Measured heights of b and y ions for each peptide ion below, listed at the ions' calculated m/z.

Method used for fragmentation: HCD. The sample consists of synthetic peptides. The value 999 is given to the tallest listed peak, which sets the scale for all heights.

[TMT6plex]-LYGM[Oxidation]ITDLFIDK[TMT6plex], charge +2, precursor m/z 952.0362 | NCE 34
343.254 509 = b1
376.276 999 = y1
491.303 230 = y2
506.318 250 = b2
563.339 110 = b3
604.387 160 = y3
710.374 90 = b4
751.455 150 = y4
823.459 70 = b5
864.539 380 = y5
924.506 40 = b6
979.566 130 = y6
1039.533 130 = b7
1080.614 160 = y7
1152.617 40 = b8
1193.698 50 = y8
1299.686 30 = b9
1340.733 20 = y9
1397.755 20 = y10
1412.770 20 = b10
1527.797 50 = b11
1560.818 40 = y11

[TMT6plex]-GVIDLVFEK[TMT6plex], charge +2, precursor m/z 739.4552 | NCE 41
287.192 370 = b1
376.276 360 = y1
386.260 460 = b2
499.344 160 = b3
505.318 180 = y2
614.371 999 = b4
652.387 300 = y3
727.455 350 = b5
751.455 110 = y4
826.524 200 = b6
864.539 120 = y5
973.592 50 = b7
979.566 60 = y6
1092.650 30 = y7
1102.635 30 = b8

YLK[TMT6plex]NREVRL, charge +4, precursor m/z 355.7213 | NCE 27
277.155 10 = b2
381.910 999 = y7^3
387.271 30 = y3
393.733 110 = y6^2
419.605 779 = y8^3
516.314 10 = y4

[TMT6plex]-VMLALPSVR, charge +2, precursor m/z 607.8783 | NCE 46
175.119 749 = y1
274.187 100 = y2
329.239 569 = b1
361.219 30 = y3
458.272 340 = y4
460.279 729 = b2
571.356 90 = y5
573.363 829 = b3
642.393 110 = y6
644.400 999 = b4
755.477 100 = y7
757.484 250 = b5
886.518 170 = y8
941.569 10 = b7

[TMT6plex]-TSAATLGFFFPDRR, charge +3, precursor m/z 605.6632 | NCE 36
166.114 999 = y2^2
175.119 210 = y1
272.154 80 = y4^2
331.218 160 = b1
345.688 60 = y5^2
418.250 30 = b2
419.222 50 = y6^2
489.287 90 = b3
492.756 40 = y7^2
521.267 40 = y8^2
543.300 80 = y4
560.324 190 = b4
628.333 10 = y10^2
661.372 310 = b5
663.851 10 = y11^2
690.368 40 = y5
699.370 20 = y12^2
742.886 50 = y13^2
774.456 80 = b6
820.935 50 = b13^2
831.477 340 = b7
837.437 30 = y6
978.546 130 = b8
1041.526 30 = y8
1125.614 60 = b9
1272.683 30 = b10
1484.765 80 = y13

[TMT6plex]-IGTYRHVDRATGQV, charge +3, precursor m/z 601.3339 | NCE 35
118.086 125 = y1
343.254 125 = b1
400.276 42 = b2
410.748 708 = b5^2
479.277 83 = b6^2
491.757 83 = y9^2
501.323 125 = b3
528.811 125 = b7^2
569.807 42 = y10^2
586.325 999 = b8^2
631.352 541 = y6
651.339 42 = y11^2
664.387 166 = b4
730.374 250 = y13^2
746.379 166 = y7
778.928 83 = b12^2
845.448 166 = y8
982.506 375 = y9